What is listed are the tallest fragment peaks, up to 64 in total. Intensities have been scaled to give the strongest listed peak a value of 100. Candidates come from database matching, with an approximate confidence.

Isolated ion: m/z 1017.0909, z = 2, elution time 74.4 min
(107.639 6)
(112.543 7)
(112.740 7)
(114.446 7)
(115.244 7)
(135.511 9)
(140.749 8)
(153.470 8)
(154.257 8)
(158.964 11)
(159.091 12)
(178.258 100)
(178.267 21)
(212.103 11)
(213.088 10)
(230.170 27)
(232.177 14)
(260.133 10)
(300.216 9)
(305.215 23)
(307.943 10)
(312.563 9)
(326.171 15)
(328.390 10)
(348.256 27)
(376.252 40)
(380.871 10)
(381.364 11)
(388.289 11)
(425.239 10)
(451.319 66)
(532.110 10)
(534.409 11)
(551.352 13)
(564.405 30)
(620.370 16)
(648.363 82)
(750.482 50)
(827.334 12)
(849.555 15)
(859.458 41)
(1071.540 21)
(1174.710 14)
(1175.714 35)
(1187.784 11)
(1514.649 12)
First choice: (+304.21)-ATGNPNPDIVWLK(+304.21)
Match probability: 0.99
Mods: a TMTpro tag on the N-terminus and a TMTpro tag on K13
Chemical formula: C81[13C]14H151N19[15N]4O25
Monoisotopic mass: 2032.1603 Da
Precursor error: +3.4 ppm
Bond coverage: 8 of 12
Protein match: Titin (Ttn, A2ASS6)
Residues: 1585-1597
Species: Mus musculus
Neutral mass: 2032.167 Da
Residues whose order the peaks leave open: T2-N4, P5-N6, P7-D8
Ion assignments:
(107.639 6) ?
(112.543 7) ?
(112.740 7) ?
(114.446 7) ?
(115.244 7) ?
(135.511 9) ?
(140.749 8) ?
(153.470 8) ?
(154.257 8) ?
(158.964 11) ?
(159.091 12) imm W
(178.258 100) ?
(178.267 21) ?
(212.103 11) internal-NP
(213.088 10) internal-PD
(230.170 27) ?
(232.177 14) ?
(260.133 10) ?
(300.216 9) ?
(305.215 23) intact tag
(307.943 10) ?
(312.563 9) ?
(326.171 15) internal-PDI
(328.390 10) ?
(348.256 27) a1
(376.252 40) b1
(380.871 10) ?
(381.364 11) ?
(388.289 11) ?
(425.239 10) internal-PDIV
(451.319 66) y1
(532.110 10) ?
(534.409 11) ?
(551.352 13) ?
(564.405 30) y2
(620.370 16) a4
(648.363 82) b4
(750.482 50) y3
(827.334 12) ?
(849.555 15) y4
(859.458 41) b6
(1071.540 21) b8
(1174.710 14) y7
(1175.714 35) ?
(1187.784 11) ?
(1514.649 12) ?

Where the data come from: Origin (species): Mus musculus. Conditions of this sample: material: heart. Enzymatic digestion was performed using trypsin. The mass spectrometer used was Orbitrap Fusion Lumos, with HCD as the fragmentation method.